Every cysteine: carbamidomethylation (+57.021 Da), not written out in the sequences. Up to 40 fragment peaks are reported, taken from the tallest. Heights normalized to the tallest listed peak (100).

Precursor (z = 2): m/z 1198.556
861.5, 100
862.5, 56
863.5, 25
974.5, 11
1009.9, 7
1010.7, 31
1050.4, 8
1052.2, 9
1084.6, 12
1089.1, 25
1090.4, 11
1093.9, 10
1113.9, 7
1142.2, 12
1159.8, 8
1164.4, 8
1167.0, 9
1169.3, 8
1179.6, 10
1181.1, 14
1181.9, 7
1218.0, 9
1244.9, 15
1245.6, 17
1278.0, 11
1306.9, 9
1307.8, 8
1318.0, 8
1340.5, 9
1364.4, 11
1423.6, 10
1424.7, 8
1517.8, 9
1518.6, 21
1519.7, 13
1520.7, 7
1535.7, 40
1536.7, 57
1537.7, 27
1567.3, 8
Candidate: DDFPQANDFGSEVIPGATSIGMK [60%] or other [40%]
Measured neutral mass: 2395.097 Da
Peak identities:
861.5, 100 y9
862.5, 56 y9 isotope
863.5, 25 ?
974.5, 11 y10
1009.9, 7 y20++
1010.7, 31 ?
1050.4, 8 b9
1052.2, 9 ?
1084.6, 12 ?
1089.1, 25 ?
1090.4, 11 ?
1093.9, 10 ?
1113.9, 7 ?
1142.2, 12 ?
1159.8, 8 ?
1164.4, 8 ?
1167.0, 9 ?
1169.3, 8 ?
1179.6, 10 ?
1181.1, 14 ?
1181.9, 7 ?
1218.0, 9 ?
1244.9, 15 ?
1245.6, 17 ?
1278.0, 11 ?
1306.9, 9 ?
1307.8, 8 ?
1318.0, 8 ?
1340.5, 9 ?
1364.4, 11 ?
1423.6, 10 ?
1424.7, 8 ?
1517.8, 9 b14-H2O
1518.6, 21 b14-NH3
1519.7, 13 b14-NH3 isotope
1520.7, 7 ?
1535.7, 40 b14
1536.7, 57 ?
1537.7, 27 ?
1567.3, 8 ?

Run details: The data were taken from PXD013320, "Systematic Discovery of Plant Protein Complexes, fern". The sample originates from Ceratopteris richardii. Protease: trypsin. The mass spectrometer used for acquisition was Orbitrap Fusion. Low-resolution MS/MS; allow 0.5 m/z on fragment masses.